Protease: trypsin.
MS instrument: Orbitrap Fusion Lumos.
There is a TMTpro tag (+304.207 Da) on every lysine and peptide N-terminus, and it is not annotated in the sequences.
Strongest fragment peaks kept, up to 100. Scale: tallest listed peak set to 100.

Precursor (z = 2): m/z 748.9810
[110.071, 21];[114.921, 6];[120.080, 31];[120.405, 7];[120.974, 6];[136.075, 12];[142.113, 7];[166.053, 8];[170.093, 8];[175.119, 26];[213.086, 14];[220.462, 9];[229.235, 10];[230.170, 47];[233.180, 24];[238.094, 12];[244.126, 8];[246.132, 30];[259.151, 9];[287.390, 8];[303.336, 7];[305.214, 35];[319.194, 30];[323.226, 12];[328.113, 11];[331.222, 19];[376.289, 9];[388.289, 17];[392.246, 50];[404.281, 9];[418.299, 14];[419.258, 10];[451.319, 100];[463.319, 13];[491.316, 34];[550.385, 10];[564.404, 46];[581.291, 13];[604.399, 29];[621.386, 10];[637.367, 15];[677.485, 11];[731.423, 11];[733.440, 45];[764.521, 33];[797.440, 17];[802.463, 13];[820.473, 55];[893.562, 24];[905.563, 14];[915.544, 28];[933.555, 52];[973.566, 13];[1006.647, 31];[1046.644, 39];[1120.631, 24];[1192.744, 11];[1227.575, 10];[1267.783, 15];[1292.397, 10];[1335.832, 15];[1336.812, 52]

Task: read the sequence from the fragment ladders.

Precursor at m/z 748.9810 and 2+, hence neutral mass 1495.947 Da.

The y ladder begins at 19.018 (water plus a proton) and is read from the C-terminus:
y1 451.319: +432.301 = K(+304.21)
y2 564.404: +113.085 = L/I
y3 677.485: +113.081 = L/I
y4 764.521: +87.036 = S
y5 893.562: +129.041 = E
y6 1006.647: +113.085 = L/I
From the last y ion up to MH+: 490.31 = a gap, perhaps S + V, after taking off the terminal +304.21

From a start of one proton (1.007), the b ions read from the N-terminal end:
b1 392.246: +391.239 = S with the terminal +304.21
b2 491.316: +99.070 = V
b3 604.399: +113.083 = L/I
b4 733.440: +129.041 = E
b5 820.473: +87.033 = S
b6 933.555: +113.082 = L/I
b7 1046.644: +113.089 = L/I
Going from the last b ion to the whole peptide (MH+ minus water): 432.30 = K(+304.21)

The sequence assigned to this spectrum is SVLESLIK, and its computed mass is 1495.947 Da. The ladders do not distinguish L from I.

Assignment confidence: confident, 99%
Peak annotations: cleaved tag at 305.214, b1+ at 392.246, y1+ at 451.319, a2+ at 463.319, b2+ at 491.316, y2+ at 564.404, b3+ at 604.399, y3+ at 677.485, b4+ at 733.440, y4+ at 764.521, b5-H2O+ at 802.463, b5+ at 820.473, y5+ at 893.562, a6+ at 905.563, b6-H2O+ at 915.544, b6+ at 933.555, y6+ at 1006.647, b7+ at 1046.644